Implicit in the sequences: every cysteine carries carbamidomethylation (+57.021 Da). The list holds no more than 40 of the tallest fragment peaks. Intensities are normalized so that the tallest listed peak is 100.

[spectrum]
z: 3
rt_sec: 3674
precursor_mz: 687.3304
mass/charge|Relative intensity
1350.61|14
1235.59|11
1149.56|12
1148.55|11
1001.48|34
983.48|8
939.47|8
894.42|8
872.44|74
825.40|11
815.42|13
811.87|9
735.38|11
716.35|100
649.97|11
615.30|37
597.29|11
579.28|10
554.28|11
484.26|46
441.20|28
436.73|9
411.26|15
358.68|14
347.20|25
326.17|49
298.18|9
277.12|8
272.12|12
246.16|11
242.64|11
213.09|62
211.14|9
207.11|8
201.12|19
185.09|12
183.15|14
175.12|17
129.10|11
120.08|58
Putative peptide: LPDIDGVDSFEGVTMHTAR [99%]
Modified residues: none
Molecular formula: C88H138N24O31S
Calculated mass: 2058.9681 Da
Error: +0.6 ppm
Matched intensity: 90%
Bond coverage: 15 of 18
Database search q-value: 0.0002
Observed mass: 2058.969 Da
Residues the ladder does not order: L1-P2, I4-D5, G6-V7
Fragment assignments: immonium F 120.08, y1 175.12, a2 183.15, internal-PD-CO 185.09, internal-VT 201.12, b2 211.14, internal-PD 213.09, y4++ 242.64, y2 246.16, internal-DGV 272.12, internal-FE 277.12, a3 298.18, b3 326.17, y3 347.20, y6++ 358.68, y8++ 436.73, internal-PDID 441.20, y4 484.26, b5 554.28, y5-H2O 597.29, y5 615.30, y6 716.35, y7 815.42, b8 825.40, y8 872.44, b9-H2O 894.42, y9-H2O 983.48, y9 1001.48, y10 1148.55, y10 isotope 1149.56, y11 1235.59, y12 1350.61

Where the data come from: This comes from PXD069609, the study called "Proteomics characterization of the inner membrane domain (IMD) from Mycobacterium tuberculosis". Organism of origin: Mycobacterium tuberculosis TBR27. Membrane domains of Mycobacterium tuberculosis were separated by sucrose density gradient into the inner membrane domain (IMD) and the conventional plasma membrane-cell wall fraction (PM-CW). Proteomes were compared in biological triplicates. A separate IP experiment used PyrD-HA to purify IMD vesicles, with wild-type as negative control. Conditions of this sample: material: inner membrane domain fraction; medium: Middlebrook 7H9 with OADC. Protein digestion was performed with trypsin. Spectra were acquired on Q Exactive.